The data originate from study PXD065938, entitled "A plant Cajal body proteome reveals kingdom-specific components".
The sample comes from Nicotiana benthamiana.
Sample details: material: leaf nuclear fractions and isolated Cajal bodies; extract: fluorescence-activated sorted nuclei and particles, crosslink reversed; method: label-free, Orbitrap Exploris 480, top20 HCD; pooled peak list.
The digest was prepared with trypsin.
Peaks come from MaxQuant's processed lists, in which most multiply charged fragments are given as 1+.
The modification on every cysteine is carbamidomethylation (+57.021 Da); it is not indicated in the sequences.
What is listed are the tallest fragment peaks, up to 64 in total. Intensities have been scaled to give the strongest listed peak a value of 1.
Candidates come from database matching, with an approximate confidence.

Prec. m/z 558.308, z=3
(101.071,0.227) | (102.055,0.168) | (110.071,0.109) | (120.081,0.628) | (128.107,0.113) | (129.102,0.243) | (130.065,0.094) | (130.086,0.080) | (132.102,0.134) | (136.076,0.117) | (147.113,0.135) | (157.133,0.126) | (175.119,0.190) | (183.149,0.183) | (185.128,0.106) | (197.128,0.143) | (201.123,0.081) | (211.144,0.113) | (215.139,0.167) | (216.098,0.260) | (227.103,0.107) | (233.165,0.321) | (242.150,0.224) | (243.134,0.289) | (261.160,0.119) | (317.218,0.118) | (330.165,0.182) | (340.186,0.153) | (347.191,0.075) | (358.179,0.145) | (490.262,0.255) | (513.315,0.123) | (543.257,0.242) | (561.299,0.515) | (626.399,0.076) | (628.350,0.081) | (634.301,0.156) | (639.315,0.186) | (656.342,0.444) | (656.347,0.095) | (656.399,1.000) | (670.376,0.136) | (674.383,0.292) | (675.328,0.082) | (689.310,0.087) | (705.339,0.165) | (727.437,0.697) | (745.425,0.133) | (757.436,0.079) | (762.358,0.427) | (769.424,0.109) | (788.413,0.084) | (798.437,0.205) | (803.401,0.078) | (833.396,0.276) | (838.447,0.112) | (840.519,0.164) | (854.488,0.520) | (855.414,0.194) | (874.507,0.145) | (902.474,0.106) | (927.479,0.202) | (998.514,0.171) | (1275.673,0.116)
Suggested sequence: [+43.0058]-FAMLGAAGAIAPEILGK
Assignment confidence: moderate, 75%
Labelled peaks:
(101.071,0.227) (unknown) | (102.055,0.168) (immonium E) | (110.071,0.109) (unknown) | (120.081,0.628) (immonium F) | (128.107,0.113) (unknown) | (129.102,0.243) (y1-H2O) | (130.065,0.094) (unknown) | (130.086,0.080) (y1-NH3) | (132.102,0.134) (unknown) | (136.076,0.117) (unknown) | (147.113,0.135) (y1) | (157.133,0.126) (unknown) | (175.119,0.190) (unknown) | (183.149,0.183) (unknown) | (185.128,0.106) (unknown) | (197.128,0.143) (unknown) | (201.123,0.081) (unknown) | (211.144,0.113) (unknown) | (215.139,0.167) (unknown) | (216.098,0.260) (unknown) | (227.103,0.107) (unknown) | (233.165,0.321) (unknown) | (242.150,0.224) (LGA internal) | (243.134,0.289) (unknown) | (261.160,0.119) (unknown) | (317.218,0.118) (y3) | (330.165,0.182) (unknown) | (340.186,0.153) (PEI internal) | (347.191,0.075) (unknown) | (358.179,0.145) (unknown) | (490.262,0.255) (unknown) | (513.315,0.123) (unknown) | (543.257,0.242) (unknown) | (561.299,0.515) (unknown) | (626.399,0.076) (unknown) | (628.350,0.081) (unknown) | (634.301,0.156) (b6) | (639.315,0.186) (unknown) | (656.342,0.444) (unknown) | (656.347,0.095) (unknown) | (656.399,1.000) (y6) | (670.376,0.136) (unknown) | (674.383,0.292) (unknown) | (675.328,0.082) (unknown) | (689.310,0.087) (unknown) | (705.339,0.165) (b7) | (727.437,0.697) (y7) | (745.425,0.133) (unknown) | (757.436,0.079) (unknown) | (762.358,0.427) (b8) | (769.424,0.109) (unknown) | (788.413,0.084) (unknown) | (798.437,0.205) (unknown) | (803.401,0.078) (unknown) | (833.396,0.276) (b9) | (838.447,0.112) (unknown) | (840.519,0.164) (y8) | (854.488,0.520) (unknown) | (855.414,0.194) (unknown) | (874.507,0.145) (unknown) | (902.474,0.106) (unknown) | (927.479,0.202) (unknown) | (998.514,0.171) (unknown) | (1275.673,0.116) (unknown)